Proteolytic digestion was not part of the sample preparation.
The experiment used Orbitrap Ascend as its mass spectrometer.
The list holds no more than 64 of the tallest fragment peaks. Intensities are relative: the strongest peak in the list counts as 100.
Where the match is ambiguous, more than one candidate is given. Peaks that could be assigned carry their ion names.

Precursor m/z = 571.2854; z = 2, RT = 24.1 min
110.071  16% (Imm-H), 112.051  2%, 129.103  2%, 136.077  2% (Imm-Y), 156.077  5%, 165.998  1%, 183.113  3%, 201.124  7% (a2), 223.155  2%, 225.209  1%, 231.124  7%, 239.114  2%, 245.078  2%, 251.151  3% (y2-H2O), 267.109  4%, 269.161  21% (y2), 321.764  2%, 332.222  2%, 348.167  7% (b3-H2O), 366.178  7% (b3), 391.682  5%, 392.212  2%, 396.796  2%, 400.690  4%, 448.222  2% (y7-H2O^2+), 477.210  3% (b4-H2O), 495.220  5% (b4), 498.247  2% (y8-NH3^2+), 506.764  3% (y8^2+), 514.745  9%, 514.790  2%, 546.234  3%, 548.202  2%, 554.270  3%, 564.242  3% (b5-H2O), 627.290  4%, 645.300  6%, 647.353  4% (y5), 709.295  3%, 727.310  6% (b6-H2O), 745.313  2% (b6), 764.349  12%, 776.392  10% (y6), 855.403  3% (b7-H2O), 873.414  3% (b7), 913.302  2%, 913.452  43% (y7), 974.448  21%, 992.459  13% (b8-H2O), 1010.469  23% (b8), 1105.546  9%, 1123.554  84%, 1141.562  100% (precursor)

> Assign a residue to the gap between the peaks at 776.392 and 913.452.
Delta = 137.060; match: histidine (H) (residue mass 137.059).

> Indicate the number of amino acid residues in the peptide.
9 residues in total.

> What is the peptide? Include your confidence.
EVHESYKHL, probability 99%

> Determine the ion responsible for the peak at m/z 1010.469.
m/z: 1010.469 | Ion: b8 | Description: the first 8 residues (EVHESYKH), charge 1+

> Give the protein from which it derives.
Peroxisomal acyl-coenzyme A oxidase 1 (ACOX1, Q15067), residues 645 to 653.